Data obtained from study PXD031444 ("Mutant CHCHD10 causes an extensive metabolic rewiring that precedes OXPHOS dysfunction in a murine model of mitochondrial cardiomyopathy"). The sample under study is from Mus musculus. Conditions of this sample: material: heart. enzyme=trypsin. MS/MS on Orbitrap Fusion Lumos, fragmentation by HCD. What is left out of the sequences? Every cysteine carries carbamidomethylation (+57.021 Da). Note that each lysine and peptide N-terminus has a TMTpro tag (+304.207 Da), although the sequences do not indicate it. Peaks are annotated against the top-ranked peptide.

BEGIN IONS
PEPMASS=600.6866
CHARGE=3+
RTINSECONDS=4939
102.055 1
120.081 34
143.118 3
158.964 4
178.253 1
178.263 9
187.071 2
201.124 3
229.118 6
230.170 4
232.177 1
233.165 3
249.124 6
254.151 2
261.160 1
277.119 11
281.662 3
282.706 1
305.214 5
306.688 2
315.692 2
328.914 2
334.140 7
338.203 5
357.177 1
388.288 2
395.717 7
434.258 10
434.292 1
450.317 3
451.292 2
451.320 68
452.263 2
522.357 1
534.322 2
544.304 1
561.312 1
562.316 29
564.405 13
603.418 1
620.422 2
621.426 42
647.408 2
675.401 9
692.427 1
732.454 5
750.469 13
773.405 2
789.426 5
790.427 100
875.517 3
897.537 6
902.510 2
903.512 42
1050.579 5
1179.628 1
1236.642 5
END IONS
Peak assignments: 451.320 (y1 +K), 564.405 (y2 +I), 282.706 (y2++), 621.426 (y3 +G), 750.469 (y4 +E), 897.537 (y5 +F), 434.258 (b1 +E), 562.316 (b2 +Q), 675.401 (b3 +I), 790.427 (b4 +D), 903.512 (b5 +I), 1050.579 (b6 +F), 1179.628 (b7 +E), 1236.642 (b8 +G), 434.292 (y1-NH3), 603.418 (y3-H2O), 732.454 (y4-H2O), 544.304 (b2-H2O), 773.405 (b4-NH3), 534.322 (a2), 647.408 (a3), 875.517 (a5), 187.071 (internal-EG), 201.124 (internal-ID-CO), 229.118 (internal-ID), 233.165 (internal-IF-CO), 249.124 (internal-FE-CO), 261.160 (internal-IF), 277.119 (internal-FE), 334.140 (internal-FEG), 357.177 (internal-QID), 102.055 (immonium E), 120.081 (immonium F), 305.214 (whole tag)
Top hit: EQIDIFEGIK
Certainty: 0.99
Formula: C70[13C]14H136N14[15N]4O24
Calculated monoisotopic mass: 1799.0326 Da
Precursor mass error: +3.0 ppm
Share of listed intensity explained: 87%
Cleavages seen: 9 of 9
Source protein: Succinate--CoA ligase [GDP-forming] subunit beta, mitochondrial (Suclg2, Q9Z2I8)
Position in protein: 192-201
Precursor neutral mass: 1799.038 Da
Stretches of unproven order: none